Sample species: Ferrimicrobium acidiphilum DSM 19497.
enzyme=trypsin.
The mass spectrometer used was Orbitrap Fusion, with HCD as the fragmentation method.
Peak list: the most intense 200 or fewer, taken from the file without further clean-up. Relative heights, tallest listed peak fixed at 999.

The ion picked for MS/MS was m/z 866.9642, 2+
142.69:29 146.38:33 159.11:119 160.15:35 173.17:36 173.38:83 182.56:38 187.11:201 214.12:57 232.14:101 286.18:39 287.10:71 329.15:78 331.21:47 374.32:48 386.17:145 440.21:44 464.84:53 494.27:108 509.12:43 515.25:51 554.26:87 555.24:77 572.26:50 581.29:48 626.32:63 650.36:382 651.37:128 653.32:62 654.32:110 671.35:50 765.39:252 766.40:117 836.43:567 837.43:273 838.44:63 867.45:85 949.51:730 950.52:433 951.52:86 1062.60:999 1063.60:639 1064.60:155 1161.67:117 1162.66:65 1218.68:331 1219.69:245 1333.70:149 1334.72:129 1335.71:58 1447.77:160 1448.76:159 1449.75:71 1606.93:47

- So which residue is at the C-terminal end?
  R, that is, arginine.

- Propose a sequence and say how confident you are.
  SVVNDGVIIADGVYVGR
Estimated confidence: 0.99

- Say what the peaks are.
  159.11 a2, 187.11 b2, 214.12 int(VN), 232.14 y2, 286.18 b3, 287.10 int(NDG), 329.15 int(VND), 331.21 y3, 386.17 int(VNDG), 494.27 y4, 515.25 b5, 554.26 b6-H2O, 555.24 b6-NH3, 572.26 b6, 650.36 y6, 651.37 y6 isotope, 653.32 b7-H2O, 765.39 y7, 836.43 y8, 837.43 y8 isotope, 838.44 y8 2nd isotope, 949.51 y9, 950.52 y9 isotope, 951.52 y9 2nd isotope, 1062.60 y10, 1063.60 y10 isotope, 1064.60 y10 2nd isotope, 1161.67 y11, 1218.68 y12, 1219.69 y12 isotope, 1333.70 y13, 1334.72 y13 isotope, 1447.77 y14

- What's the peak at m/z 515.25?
  The peak at m/z 515.25 is b5: the first 5 residues (SVVND), charge 1+.